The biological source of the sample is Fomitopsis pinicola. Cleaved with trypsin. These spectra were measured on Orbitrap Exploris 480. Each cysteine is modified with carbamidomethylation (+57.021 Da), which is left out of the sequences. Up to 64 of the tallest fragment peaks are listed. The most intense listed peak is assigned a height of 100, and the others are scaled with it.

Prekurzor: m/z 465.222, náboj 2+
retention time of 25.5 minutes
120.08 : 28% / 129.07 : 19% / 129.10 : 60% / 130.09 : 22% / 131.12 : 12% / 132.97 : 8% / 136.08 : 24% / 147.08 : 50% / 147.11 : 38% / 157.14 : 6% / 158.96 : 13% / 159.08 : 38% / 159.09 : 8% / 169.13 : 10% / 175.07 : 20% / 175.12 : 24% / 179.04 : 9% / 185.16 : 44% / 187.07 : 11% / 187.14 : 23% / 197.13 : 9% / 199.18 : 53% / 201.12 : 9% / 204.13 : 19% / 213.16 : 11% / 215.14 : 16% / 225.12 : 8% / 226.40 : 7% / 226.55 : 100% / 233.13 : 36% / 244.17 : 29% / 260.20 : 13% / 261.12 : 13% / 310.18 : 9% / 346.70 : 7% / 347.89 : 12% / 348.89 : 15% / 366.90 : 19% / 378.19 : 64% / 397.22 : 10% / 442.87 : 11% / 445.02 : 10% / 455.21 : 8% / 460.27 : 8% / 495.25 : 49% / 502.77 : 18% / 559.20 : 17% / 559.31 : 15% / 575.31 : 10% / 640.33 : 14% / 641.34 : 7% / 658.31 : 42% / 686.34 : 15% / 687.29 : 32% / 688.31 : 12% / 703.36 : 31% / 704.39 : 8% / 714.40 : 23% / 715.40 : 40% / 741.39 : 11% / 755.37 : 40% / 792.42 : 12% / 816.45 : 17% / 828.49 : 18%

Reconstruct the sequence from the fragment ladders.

The neutral mass of the precursor (m/z 465.222, 2+) is 928.429 Da.

The y series is read from the C-terminus and starts from water plus a proton (19.018):
y1 147.11: +128.09 = K
y2 204.13: +57.02 = G
y? 495.25: +291.12 = a gap (could be Q + Y, in either order)
y? 658.31: +163.06 = Y
y? 755.37: +97.06 = P
End of the y ladder to MH+: 174.07 = maybe S + S

The steps fix <174.07>PY<291.12>GK, where a mass stands for residues that they leave open.

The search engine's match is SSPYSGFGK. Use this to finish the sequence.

174.07 = SS (calculated 174.064)
291.12 = SGF (calculated 291.122)
Its calculated mass is 928.429 Da, and the precursor gives 928.429.

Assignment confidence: confident, 99%
Ions assigned: 120.08 is imm. F; 129.10 is y1-H2O+; 130.09 is y1-NH3+; 136.08 is imm. Y; 147.08 is a2+; 147.11 is y1+; 175.07 is b2+; 204.13 is y2+; 378.19 is y7++; 495.25 is y5+; 658.31 is y6+; 755.37 is y7+